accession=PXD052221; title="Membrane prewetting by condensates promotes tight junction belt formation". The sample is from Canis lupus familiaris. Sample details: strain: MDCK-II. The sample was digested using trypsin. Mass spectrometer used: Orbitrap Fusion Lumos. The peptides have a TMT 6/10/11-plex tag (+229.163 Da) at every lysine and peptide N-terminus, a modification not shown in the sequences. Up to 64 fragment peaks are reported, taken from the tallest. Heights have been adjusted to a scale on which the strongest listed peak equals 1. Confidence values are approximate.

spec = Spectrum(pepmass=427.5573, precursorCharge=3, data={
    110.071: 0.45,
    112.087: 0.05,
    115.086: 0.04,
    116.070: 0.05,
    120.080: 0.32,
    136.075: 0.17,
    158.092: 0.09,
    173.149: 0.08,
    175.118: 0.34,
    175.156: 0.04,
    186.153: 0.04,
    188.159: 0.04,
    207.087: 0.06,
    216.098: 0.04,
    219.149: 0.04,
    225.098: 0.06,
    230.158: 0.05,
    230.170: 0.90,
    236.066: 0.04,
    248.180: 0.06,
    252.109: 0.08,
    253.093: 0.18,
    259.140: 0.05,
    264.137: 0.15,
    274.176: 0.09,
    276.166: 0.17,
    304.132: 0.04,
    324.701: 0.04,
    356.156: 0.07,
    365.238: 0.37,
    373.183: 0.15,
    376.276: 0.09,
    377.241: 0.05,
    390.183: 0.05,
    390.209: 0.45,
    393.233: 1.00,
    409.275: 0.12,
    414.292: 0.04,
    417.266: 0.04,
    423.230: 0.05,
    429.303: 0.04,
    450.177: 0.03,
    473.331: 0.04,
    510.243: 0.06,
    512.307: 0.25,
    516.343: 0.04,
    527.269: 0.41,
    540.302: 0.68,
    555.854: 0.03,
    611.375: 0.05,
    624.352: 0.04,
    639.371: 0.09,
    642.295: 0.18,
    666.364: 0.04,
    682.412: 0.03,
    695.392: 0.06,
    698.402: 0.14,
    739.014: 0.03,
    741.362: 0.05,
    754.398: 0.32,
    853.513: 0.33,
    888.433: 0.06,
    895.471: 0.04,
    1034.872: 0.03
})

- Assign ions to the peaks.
  175.12 is y1 +R; 276.17 is y2 +T; 390.21 is y3 +N; 527.27 is y4 +H; 264.14 is y4^2; 642.30 is y5 +D; 741.36 is y6 +V; 888.43 is y7 +F; 393.23 is b1 +Y; 540.30 is b2 +F; 639.37 is b3 +V; 754.40 is b4 +D; 158.09 is y1-NH3; 259.14 is y2-NH3; 373.18 is y3-NH3; 510.24 is y4-NH3; 365.24 is a1; 512.31 is a2; 611.38 is a3; 216.10 is internal NT; 225.10 is internal DH-CO; 252.11 is internal HN; 253.09 is internal DH; 110.07 is Imm-H; 112.09 is Imm-R-NH3; 120.08 is Imm-F; 136.08 is Imm-Y; 230.17 is cleaved tag

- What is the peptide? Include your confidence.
  YFVDHNTR
Certainty: high
Could also be: n/a

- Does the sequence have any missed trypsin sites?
  Missed sites: 0.